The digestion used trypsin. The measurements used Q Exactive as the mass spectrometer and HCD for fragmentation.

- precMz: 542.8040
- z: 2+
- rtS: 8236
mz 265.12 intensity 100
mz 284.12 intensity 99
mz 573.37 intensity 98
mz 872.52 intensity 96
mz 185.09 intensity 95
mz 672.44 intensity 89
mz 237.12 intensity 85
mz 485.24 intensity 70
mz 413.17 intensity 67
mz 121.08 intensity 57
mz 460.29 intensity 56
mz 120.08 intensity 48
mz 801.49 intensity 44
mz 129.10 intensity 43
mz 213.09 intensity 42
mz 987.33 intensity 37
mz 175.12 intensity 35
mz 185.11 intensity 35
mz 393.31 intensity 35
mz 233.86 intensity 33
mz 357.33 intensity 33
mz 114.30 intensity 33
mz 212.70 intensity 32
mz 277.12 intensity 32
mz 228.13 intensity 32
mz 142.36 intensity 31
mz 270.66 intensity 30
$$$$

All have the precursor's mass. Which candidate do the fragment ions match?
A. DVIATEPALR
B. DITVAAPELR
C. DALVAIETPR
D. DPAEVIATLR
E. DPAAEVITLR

Answer: D
A count of matched b and y ions gives 1 for A, 1 for B, 1 for C, 9 for D and 5 for E.

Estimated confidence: 99%
Peak annotations: 175.12 is y1 | 185.09 is a2 | 213.09 is b2 | 284.12 is b3 | 413.17 is b4 | 460.29 is y4 | 573.37 is y5 | 672.44 is y6 | 801.49 is y7 | 872.52 is y8